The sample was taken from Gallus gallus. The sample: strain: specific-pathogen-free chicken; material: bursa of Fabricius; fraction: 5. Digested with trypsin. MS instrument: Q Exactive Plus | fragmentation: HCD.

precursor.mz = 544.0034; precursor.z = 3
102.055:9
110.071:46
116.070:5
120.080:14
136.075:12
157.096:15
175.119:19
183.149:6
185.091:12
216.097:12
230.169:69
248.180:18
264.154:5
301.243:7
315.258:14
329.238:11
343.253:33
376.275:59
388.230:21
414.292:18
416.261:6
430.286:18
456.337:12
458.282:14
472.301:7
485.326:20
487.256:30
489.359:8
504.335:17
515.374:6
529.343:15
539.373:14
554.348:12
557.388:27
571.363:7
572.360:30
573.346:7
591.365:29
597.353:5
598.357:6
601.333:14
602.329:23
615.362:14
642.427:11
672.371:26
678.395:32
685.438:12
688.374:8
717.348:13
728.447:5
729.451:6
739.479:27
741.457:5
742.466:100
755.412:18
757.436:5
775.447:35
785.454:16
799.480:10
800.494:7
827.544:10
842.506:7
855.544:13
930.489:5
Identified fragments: internal PS-28 (157.096), internal PS (185.091), internal SQ (216.097), tag ion (230.169), a1 (315.258), b1 (343.253), y1 (376.275), y5^2+ (388.230), b2 (414.292), b3 (485.326), y2 (504.335), b4-18 (554.348), b4 (572.360), y9^2+ (573.346), y3 (591.365), y4 (678.395), b5 (685.438), b6 (742.466), y5-18 (757.436), y5 (775.447), b7 (855.544)
First choice: (+229.16)-LAASLGLPSSQK(+229.16)
Estimated confidence: 99%
Error: +1.0 ppm
Explained intensity: 51%
Taxon: Gallus gallus
Further peaks fit a co-eluting peptide: (+229.16)-VVDPDHPLAALVR, charge 3, m/z 544.32; its peaks: y1 (175.119), y5 (529.343), y6 (642.427), y7 (739.479), b5 (755.412)